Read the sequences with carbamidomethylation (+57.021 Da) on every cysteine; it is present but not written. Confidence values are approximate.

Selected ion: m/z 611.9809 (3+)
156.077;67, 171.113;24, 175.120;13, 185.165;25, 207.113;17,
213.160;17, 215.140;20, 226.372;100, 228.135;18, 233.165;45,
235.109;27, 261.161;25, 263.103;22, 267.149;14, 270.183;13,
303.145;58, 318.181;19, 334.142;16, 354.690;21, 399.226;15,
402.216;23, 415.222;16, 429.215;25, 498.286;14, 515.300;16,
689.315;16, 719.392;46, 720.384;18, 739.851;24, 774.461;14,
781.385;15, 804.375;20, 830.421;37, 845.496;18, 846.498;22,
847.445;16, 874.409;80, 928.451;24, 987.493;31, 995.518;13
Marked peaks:
  156.08 y1 +H
  303.15 y2 +F
  402.22 y3 +V
  515.30 y4 +L
  719.39 y6 +GF
  847.45 y7 +Q
  874.41 b8
  987.49 b9 +L
  830.42 y7-NH3
  318.18 int GFL
Best match: KLADQCTGLQGFLVFH [strong]
Matched intensity: 37%
Bonds covered: 7 of 15
Neutral mass: 1832.921 Da
Termini: one end was not made by the enzyme
Order taken from the database: K1-G8, G11-F12

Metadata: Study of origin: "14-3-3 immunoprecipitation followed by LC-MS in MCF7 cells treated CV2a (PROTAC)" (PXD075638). Organism: Homo sapiens. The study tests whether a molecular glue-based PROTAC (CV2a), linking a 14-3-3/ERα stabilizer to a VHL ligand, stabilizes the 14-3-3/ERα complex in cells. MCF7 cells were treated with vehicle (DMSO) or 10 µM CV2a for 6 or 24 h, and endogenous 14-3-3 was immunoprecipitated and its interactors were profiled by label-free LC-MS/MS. The sample: strain: MCF7; material: cells; extract: pan-14-3-3 immunoprecipitation. The proteins underwent trypsin digestion. Precursors were fragmented using HCD; instrument: Orbitrap Exploris 480.